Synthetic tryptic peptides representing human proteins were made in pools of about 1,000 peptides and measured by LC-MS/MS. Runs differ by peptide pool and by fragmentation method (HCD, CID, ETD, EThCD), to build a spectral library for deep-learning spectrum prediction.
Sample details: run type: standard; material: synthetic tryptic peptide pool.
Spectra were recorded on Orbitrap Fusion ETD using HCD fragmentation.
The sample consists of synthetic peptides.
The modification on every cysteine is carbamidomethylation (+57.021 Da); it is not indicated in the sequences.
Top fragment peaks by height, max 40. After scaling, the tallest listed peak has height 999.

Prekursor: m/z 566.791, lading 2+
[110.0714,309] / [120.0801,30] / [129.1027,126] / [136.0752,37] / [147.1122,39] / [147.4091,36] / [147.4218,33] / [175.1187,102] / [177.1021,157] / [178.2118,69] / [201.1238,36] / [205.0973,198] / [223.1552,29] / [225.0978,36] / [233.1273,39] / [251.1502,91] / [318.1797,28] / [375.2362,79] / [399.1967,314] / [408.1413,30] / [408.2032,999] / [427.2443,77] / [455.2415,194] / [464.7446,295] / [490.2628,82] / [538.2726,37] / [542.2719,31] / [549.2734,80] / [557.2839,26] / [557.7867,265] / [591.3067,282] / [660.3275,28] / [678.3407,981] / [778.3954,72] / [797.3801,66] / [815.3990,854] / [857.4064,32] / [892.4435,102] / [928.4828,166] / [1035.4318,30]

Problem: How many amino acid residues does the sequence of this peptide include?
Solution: The peptide has 10 residues.

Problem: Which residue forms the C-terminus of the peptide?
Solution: R, arginine.

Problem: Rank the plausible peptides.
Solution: GFIHSSEVTR [confident]

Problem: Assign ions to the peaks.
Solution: Imm-H at 110.07, Imm-F at 120.08, y1 at 175.12, a2 at 177.10, internal VT at 201.12, b2 at 205.10, internal IH-CO at 223.16, internal HS at 225.10, internal IH at 251.15, b3 at 318.18, y3 at 375.24, y7-H2O++ at 399.20, y7++ at 408.20, a4 at 427.24, b4 at 455.24, y8++ at 464.74, y9++ at 538.27, b5 at 542.27, precursor-H2O++ at 557.79, y5 at 591.31, y6-H2O at 660.33, y6 at 678.34, y7-H2O at 797.38, y7 at 815.40, b8 at 857.41, y8 at 928.48

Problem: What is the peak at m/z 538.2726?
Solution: m/z 538.2726 is labelled y9++, which refers to the last 9 residues (FIHSSEVTR), charge 2+.

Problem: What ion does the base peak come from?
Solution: The identity of the m/z 408.2032 peak is y7++: the last 7 residues (HSSEVTR), charge 2+.